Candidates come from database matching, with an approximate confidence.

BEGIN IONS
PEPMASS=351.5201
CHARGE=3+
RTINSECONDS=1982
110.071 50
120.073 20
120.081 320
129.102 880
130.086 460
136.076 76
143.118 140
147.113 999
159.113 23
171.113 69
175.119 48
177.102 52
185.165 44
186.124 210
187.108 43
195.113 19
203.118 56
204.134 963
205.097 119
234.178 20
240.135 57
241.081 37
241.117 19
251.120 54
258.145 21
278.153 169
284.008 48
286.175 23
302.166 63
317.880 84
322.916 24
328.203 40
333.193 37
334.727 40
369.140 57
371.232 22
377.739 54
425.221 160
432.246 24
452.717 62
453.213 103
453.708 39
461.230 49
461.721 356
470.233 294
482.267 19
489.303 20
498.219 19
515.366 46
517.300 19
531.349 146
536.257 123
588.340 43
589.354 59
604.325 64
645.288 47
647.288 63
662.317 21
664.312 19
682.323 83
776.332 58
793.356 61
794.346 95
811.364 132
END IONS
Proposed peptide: IKQ[Deamidated]EQFMK
Estimated confidence: 0.99
Modified residues: deamidation on Q3; Molecular formula: C47H77N11O14S; Explained intensity: 55%; Protein: Small ribosomal subunit protein uS15m (MRPS15, P82914)
Marked peaks:
mz,ion
147.113,y1
129.102,y1-H2O
130.086,y1-NH3
461.721,y7-NH3²⁺
120.081,F immonium
470.233,y7²⁺
278.153,y2
425.221,y3
811.364,y6
536.257,y4-NH3
794.346,y6-NH3
682.323,y5
793.356,y6-H2O
461.230,y7-H2O²⁺
371.232,b3
258.145,KQ[Deamidated] internal
664.312,y5-H2O

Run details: In terms of species, the sample is from Homo sapiens. The peptides result from digestion with trypsin. The technique used to fragment the peptides was HCD.